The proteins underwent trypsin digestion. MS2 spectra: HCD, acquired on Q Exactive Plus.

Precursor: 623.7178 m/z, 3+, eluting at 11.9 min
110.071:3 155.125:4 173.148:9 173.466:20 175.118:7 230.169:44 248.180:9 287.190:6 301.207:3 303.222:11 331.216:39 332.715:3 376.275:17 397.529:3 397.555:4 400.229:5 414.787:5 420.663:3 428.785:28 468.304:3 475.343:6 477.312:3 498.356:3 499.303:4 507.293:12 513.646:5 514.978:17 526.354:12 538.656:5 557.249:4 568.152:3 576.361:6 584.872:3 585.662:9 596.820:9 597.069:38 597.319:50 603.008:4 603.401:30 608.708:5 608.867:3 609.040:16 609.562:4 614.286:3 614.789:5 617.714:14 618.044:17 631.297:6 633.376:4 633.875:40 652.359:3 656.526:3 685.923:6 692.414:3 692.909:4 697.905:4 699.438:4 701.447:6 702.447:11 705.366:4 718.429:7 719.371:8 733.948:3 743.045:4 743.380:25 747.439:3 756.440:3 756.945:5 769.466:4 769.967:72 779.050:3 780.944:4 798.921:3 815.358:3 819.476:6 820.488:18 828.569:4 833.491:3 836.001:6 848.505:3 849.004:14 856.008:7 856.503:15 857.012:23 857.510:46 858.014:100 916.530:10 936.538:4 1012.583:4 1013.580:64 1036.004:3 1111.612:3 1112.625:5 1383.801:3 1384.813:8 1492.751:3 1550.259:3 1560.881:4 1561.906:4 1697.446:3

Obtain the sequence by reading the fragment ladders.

The precursor has m/z 623.7178 and charge 3+, which gives a neutral mass of 1868.132 Da.

Starting from water plus a proton (19.018), the y series reads from the C-terminus:
y1 376.275: +357.257 = K(+229.16)
y2 475.343: +99.068 = V
y3 603.401: +128.058 = Q
y4 718.429: +115.028 = D
y5 819.476: +101.047 = T
y6 916.530: +97.054 = P
y7 1013.580: +97.050 = P
Subtract the last y ion from the whole peptide (MH+): 855.56 = residues not identified by this step

b series from the N-terminal end, starting value H+ (1.007):
b1 331.216: +330.209 = T with the terminal +229.16
b3 499.303: +168.087 = possibly A + P (order not shown)

Joining the ladders at b 499.303 and y 1013.580: 357.26 = K(+229.16)

Partial sequence: [+229.1629]-T[gap 168.087]K[+229.1629]PPTDQVK[+229.1629].

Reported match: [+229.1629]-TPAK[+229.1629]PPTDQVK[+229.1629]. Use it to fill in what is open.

168.087 = PA (calculated 168.090)
Its calculated mass is 1868.134 Da, and the precursor gives 1868.132.

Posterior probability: 0.99
Interpreted peaks: 769.967 [y10++]; 1013.580 [y7]; 230.169 [cleaved tag]; 633.875 [b8++]; 331.216 [b1]; 603.401 [y3]; 428.785 [b4++]; 618.044 [precursor-NH3+++]; 376.275 [y1]; 617.714 [precursor-H2O+++]; 507.293 [y7++]; 526.354 [internal-PAK[+229.1629]]; 303.222 [a1]; 916.530 [y6]; 718.429 [y4]; 475.343 [y2]; 685.923 [y8++]; 576.361 [b7++]; 819.476 [y5]; 513.646 [y10+++]; 499.303 [b3]; 697.905 [b9++]; 747.439 [b10++]; 477.312 [b5++]; 468.304 [b5-H2O++]